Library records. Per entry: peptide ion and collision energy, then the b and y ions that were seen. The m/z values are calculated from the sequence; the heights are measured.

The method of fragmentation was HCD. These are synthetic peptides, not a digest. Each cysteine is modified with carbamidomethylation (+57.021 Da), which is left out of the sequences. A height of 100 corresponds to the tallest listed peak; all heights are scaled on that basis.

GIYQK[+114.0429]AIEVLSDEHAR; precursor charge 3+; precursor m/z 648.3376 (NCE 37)
	171.11=8 b2
	175.12=21 y1
	192.11=3 y3++
	246.16=11 y2
	256.63=2 y4++
	334.18=5 b3
	357.66=11 y6++
	383.21=24 y3
	414.20=6 y7++
	462.23=1 b4
	463.74=1 y8++
	512.26=45 y4
	627.28=25 y5
	704.37=3 b5
	714.32=100 y6
	741.39=2 y12++
	775.41=7 b6
	827.40=61 y7
	888.49=4 b7
	926.47=25 y8
	1017.54=4 b8
	1055.51=25 y9
	1168.60=10 y10
	1239.63=12 y11

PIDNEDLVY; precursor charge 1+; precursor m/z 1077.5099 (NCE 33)
	182.08=10 y1
	211.14=20 b2
	326.17=46 b3
	440.21=26 b4
	569.26=37 b5
	684.28=100 b6
	752.35=12 y6
	797.37=19 b7

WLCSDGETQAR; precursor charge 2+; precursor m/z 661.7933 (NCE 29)
	175.12=5 y1
	246.16=5 y2
	300.17=25 b2
	374.21=4 y3
	460.20=10 b3
	475.26=12 y4
	512.21=11 y9++
	568.75=2 y10++
	604.30=4 y5
	661.33=45 y6
	776.35=22 y7
	863.39=46 y8
	1023.42=100 y9
	1136.50=14 y10

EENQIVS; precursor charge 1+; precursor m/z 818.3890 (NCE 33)
	259.09=19 b2
	373.14=34 b3
	501.19=100 b4
	614.28=36 b5

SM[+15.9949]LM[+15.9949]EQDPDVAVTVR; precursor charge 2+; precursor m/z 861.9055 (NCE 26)
	175.12=9 y1
	235.07=25 b2
	274.19=7 y2
	348.16=23 b3
	375.24=43 y3
	474.30=16 y4
	495.19=25 b4
	545.34=32 y5
	624.24=15 b5
	644.41=9 y6
	688.33=11 y12++
	744.87=28 y13++
	752.30=13 b6
	759.44=3 y7
	818.39=1 y14++
	856.49=100 y8
	867.32=25 b7
	971.52=50 y9
	1079.40=2 b9
	1099.57=32 y10
	1178.47=7 b10
	1228.62=41 y11
	1249.51=3 b11
	1348.58=6 b12
	1375.65=18 y12
	1488.74=9 y13
	1548.69=1 b14

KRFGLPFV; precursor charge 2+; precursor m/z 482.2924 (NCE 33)
	118.09=17 y1
	265.15=16 y2
	285.20=4 b2
	301.69=6 b5++
	350.22=61 b6++
	362.21=28 y3
	423.75=28 b7++
	489.29=9 b4
	602.38=100 b5
	699.43=4 b6
	835.48=2 y7
	846.50=27 b7

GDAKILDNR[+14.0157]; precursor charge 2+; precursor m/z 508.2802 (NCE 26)
	173.06=1 b2
	189.13=3 y1
	244.09=2 b3
	303.18=85 y2
	372.19=9 b4
	386.74=20 y6++
	418.20=15 y3
	422.26=100 y7++
	479.77=4 y8++
	485.27=27 b5
	531.29=62 y4
	598.36=6 b6
	644.37=76 y5
	713.38=40 b7
	772.47=6 y6

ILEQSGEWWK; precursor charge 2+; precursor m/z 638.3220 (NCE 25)
	147.11=10 y1
	227.18=59 b2
	333.19=10 y2
	356.22=13 b3
	460.72=3 y7++
	484.28=5 b4
	519.27=11 y3
	525.24=12 y8++
	571.31=4 b5
	581.78=13 y9++
	648.31=3 y4
	705.34=18 y5
	757.37=2 b7
	792.37=34 y6
	920.43=31 y7
	943.45=2 b8
	1049.47=100 y8
	1129.53=3 b9
	1162.55=20 y9

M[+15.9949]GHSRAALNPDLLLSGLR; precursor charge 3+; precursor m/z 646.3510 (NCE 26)
	175.12=6 y1
	205.06=2 b2
	328.65=4 b6++
	342.12=3 b3
	345.22=11 y3
	364.17=21 b7++
	420.71=21 b8++
	432.26=33 y4
	477.73=100 b9++
	492.30=55 y9++
	526.26=5 b10++
	545.34=51 y5
	549.32=8 y10++
	583.77=75 b11++
	640.31=55 b12++
	658.42=46 y6
	696.86=31 b13++
	727.33=8 b7
	753.40=7 b14++
	754.95=2 y14++
	771.51=28 y7
	796.91=3 b15++
	798.47=11 y15++
	825.43=2 b16++
	840.41=17 b8
	866.99=8 y16++
	886.54=11 y8
	895.51=4 y17++
	954.46=41 b9
	983.59=51 y9
	1097.63=8 y10
	1166.54=4 b11
	1210.72=2 y11
	1279.62=2 b12